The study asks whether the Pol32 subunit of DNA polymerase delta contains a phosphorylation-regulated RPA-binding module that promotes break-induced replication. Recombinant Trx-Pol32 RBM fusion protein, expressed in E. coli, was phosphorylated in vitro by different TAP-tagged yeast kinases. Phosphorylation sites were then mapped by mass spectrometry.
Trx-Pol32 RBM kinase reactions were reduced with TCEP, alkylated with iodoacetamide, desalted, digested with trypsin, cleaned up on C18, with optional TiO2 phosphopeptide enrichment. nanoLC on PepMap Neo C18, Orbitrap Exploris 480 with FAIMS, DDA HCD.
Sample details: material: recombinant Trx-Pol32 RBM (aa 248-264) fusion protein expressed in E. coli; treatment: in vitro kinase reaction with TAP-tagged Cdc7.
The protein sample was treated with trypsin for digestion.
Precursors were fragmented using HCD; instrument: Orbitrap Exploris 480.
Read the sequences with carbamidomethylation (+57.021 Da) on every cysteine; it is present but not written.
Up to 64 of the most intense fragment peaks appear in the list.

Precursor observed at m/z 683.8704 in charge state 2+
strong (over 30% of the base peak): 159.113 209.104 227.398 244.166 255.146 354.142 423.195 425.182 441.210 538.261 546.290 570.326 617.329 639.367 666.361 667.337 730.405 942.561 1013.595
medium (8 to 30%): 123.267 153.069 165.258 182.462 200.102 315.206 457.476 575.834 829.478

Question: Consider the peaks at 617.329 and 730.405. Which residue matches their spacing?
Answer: The gap comes to 113.076. The residue that fits is leucine or isoleucine (L/I), residue mass 113.084.

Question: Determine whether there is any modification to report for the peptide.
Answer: Negative.

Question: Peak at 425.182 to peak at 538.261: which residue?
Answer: Observed difference: 113.079. Matching residue: leucine or isoleucine (L/I). Residue mass: 113.084.

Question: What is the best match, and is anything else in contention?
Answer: SEHALVIAPTGSGK
Estimated confidence: firm, 99%
Also possible: none close

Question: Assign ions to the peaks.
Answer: [(546.290, "y6+"), (425.182, "b4+"), (942.561, "y10+"), (617.329, "y7+"), (354.142, "b3+"), (538.261, "b5+"), (730.405, "y8+"), (1013.595, "y11+"), (829.478, "y9+"), (575.834, "y12++")]

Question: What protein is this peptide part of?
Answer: Lhr helicase/uracil glycosylase (lhr, P30015, Escherichia coli), residues 44 to 57.

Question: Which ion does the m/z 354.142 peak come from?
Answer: At m/z 354.142: b3+, corresponding to the first 3 residues (SEH), charge 1+.

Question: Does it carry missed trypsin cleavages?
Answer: No.

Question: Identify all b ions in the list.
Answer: b3, b4 and b5.